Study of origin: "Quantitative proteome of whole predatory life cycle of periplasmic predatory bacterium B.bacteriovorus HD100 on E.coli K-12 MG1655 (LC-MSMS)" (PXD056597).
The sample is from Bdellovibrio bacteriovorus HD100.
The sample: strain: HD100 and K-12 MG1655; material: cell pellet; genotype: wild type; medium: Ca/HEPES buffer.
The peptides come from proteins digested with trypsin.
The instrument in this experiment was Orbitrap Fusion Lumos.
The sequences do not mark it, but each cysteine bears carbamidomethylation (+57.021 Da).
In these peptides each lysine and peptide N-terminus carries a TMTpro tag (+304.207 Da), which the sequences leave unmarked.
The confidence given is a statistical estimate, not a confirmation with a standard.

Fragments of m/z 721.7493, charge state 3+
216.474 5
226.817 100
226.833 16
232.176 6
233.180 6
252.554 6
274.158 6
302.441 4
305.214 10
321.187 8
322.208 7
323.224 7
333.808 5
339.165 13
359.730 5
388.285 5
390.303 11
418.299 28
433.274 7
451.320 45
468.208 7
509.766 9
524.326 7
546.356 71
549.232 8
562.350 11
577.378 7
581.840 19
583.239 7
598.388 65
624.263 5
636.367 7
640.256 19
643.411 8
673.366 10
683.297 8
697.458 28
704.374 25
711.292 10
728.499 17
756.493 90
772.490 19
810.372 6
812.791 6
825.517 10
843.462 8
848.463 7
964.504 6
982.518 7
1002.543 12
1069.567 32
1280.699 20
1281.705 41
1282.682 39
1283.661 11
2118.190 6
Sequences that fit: {"LQPLPPQEDGSVFK": "99%"}
Mods: only the fixed ones; Chemical formula: C87[13C]14H161N19[15N]4O28; Calculated mass: 2162.2233 Da; Bonds covered: 7 of 13; Source protein: Elongation factor G (fusA, A0A150WET2); Residues: 513-526; Taxon: Bdellovibrio bacteriovorus; Order taken from the database: P5-S11
Fragment annotation:
451.320	y1
598.388	y2
697.458	y3
704.374	y10++
418.299	b1
546.356	b2
643.411	b3
756.493	b4
390.303	a1
728.499	a4
624.263	internal PPQEDG
305.214	cleaved tag